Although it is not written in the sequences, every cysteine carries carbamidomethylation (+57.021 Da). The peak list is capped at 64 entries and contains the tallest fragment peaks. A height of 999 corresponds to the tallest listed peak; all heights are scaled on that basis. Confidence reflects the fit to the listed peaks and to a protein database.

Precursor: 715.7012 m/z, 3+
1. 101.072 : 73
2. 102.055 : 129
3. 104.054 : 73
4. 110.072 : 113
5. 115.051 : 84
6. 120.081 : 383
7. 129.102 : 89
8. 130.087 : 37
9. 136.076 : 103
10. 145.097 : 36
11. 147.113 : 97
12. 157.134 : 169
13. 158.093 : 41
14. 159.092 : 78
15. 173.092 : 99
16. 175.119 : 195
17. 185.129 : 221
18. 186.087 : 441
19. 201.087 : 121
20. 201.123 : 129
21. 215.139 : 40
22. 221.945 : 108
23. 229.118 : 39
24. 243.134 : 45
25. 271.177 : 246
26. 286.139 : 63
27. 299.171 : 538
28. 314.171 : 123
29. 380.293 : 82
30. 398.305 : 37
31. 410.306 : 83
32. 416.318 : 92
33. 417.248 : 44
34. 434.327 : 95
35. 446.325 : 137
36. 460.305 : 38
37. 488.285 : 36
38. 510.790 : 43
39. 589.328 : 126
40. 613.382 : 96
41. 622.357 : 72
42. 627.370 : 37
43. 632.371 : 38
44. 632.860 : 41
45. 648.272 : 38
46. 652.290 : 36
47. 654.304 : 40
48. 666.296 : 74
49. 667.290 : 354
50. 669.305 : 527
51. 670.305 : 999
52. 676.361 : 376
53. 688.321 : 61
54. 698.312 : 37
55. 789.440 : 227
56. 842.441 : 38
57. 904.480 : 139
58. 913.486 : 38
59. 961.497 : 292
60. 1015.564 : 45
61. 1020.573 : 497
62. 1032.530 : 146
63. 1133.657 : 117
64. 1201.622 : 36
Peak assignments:
101.072 immonium Q
102.055 immonium E
104.054 immonium M
157.134 a2
158.093 y1-NH3
175.119 y1
185.129 b2
286.139 int GDL
299.171 int LQG
314.171 b3
417.248 y3
488.285 y4
589.328 y5
676.361 y6
789.440 y7
842.441 b8
904.480 y8
913.486 b9
961.497 y9
1032.530 y10
Leading candidate: ALELQGVMAAEAGDLSTALER
Match confidence: 0.99
Error: +1.6 ppm
Matched intensity: 34%
Measured neutral mass: 2144.082 Da

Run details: Taxonomy: Homo sapiens. The digest was prepared with trypsin. The fragmentation method was HCD.